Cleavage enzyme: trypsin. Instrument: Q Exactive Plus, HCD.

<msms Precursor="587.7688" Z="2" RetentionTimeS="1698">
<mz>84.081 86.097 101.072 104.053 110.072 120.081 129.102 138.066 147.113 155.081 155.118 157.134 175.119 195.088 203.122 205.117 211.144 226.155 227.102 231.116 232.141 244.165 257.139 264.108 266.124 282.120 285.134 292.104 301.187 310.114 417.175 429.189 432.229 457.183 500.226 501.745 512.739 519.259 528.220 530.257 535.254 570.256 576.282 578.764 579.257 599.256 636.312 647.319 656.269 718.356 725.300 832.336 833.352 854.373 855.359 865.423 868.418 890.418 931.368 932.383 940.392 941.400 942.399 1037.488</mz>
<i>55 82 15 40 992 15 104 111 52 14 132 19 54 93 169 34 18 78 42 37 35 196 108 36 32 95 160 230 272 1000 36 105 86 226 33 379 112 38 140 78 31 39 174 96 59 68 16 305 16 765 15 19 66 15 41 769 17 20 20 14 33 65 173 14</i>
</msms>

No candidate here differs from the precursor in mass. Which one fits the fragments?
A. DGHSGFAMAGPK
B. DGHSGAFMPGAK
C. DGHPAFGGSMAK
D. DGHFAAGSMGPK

Selected: D, DGHFAAGSMGPK.

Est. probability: 0.99
Annotated peaks: 310.114 = b3; 110.072 = Imm-H; 865.423 = y9; 718.356 = y8; 501.745 = y10^2; 647.319 = y7; 301.187 = y3; 292.104 = b3-18; 457.183 = b4; 244.165 = y2; 576.282 = y6; 285.134 = internal HF; 528.220 = b5; 257.139 = internal HF-28; 429.189 = a4; 129.102 = y1-18; 578.764 = parent-18^2; 282.120 = a3; 195.088 = internal GH; 432.229 = y4; 530.257 = y11^2; 226.155 = y2-18; 599.256 = b6; 579.257 = parent-17^2; 84.081 = Imm-K-17; 147.113 = y1; 104.053 = Imm-M; 519.259 = y5; 500.226 = a5; 931.368 = b10; 120.081 = Imm-F; 725.300 = b8-18; 155.081 = internal GP